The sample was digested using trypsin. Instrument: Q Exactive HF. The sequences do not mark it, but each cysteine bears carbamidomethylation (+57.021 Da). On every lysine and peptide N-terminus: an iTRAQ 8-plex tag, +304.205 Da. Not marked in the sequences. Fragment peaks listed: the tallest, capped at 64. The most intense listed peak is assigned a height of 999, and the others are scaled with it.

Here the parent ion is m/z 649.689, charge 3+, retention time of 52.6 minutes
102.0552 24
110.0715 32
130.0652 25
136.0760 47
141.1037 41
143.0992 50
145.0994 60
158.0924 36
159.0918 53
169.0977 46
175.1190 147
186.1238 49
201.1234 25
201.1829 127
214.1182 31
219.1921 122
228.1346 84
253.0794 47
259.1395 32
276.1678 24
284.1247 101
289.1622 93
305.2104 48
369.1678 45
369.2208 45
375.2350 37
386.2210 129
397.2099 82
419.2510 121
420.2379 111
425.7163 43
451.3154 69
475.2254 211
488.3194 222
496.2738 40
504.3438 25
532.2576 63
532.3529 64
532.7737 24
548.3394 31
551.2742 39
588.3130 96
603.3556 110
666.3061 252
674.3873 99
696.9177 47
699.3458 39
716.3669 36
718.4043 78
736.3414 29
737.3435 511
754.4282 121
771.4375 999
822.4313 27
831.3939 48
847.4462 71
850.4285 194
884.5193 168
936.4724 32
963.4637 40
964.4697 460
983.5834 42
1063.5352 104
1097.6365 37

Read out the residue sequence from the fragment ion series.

A precursor at m/z 649.689 with charge 3+ means a neutral mass of 1946.045 Da.

y series | from C-terminus | start H2O + H+ (19.018):
y1 175.1190: +156.1012 = R
y2 276.1678: +101.0488 = T
y3 375.2350: +99.0672 = V
y4 488.3194: +113.0844 = L/I
y ion 674.3873: +186.0679 = a gap (could be W, or A + D, or E + G, in either order)
y ion 771.4375: +97.0502 = P
y ion 884.5193: +113.0818 = L/I
y ion 983.5834: +99.0641 = V
y ion 1097.6365: +114.0531 = N
Taking the last y ion from MH+ leaves 849.42 = unidentified residues

Take a proton (1.007) as the start and read the b series from the N-terminus:
b1 420.2379: +419.2306 = D with the terminal +304.21
b2 551.2742: +131.0363 = M
b3 666.3061: +115.0319 = D
b4 737.3435: +71.0374 = A
b5 850.4285: +113.0850 = L/I
b6 964.4697: +114.0412 = N
b7 1063.5352: +99.0655 = V

Result: DMDALNVLP<gap 186.0679>LVTR, incomplete where a mass is shown. Mass does not tell L from I, so L stands for either.

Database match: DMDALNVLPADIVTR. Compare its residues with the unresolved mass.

186.0679 = AD (calculated 186.064)
The peptide's calculated mass is 1946.045 Da.

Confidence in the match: confident
Identified fragments:
| m/z | ion |
|---|---|
| 141.1037 | int. PA-CO |
| 158.0924 | y1-NH3+ |
| 169.0977 | int. PA |
| 175.1190 | y1+ |
| 186.1238 | int. NV-CO |
| 201.1234 | int. VT |
| 214.1182 | int. NV |
| 228.1346 | int. LN |
| 259.1395 | y2-NH3+ |
| 276.1678 | y2+ |
| 284.1247 | int. PAD |
| 305.2104 | intact tag |
| 375.2350 | y3+ |
| 386.2210 | y7++ |
| 397.2099 | int. LPAD |
| 420.2379 | b1+ |
| 488.3194 | y4+ |
| 496.2738 | int. PADIV |
| 551.2742 | b2+ |
| 666.3061 | b3+ |
| 674.3873 | y6+ |
| 737.3435 | b4+ |
| 771.4375 | y7+ |
| 822.4313 | a5+ |
| 850.4285 | b5+ |
| 884.5193 | y8+ |
| 936.4724 | a6+ |
| 964.4697 | b6+ |
| 983.5834 | y9+ |
| 1063.5352 | b7+ |
| 1097.6365 | y10+ |
Probable co-eluting peptide: NLADEIKDLM(ox)DQIGEGGR, charge 4, m/z 650.35; its peaks: y3+ 289.1622, y5+ 475.2254, y6+ 588.3130, y7+ 716.3669, b4+ 718.4043, y8+ 831.3939, b5+ 847.4462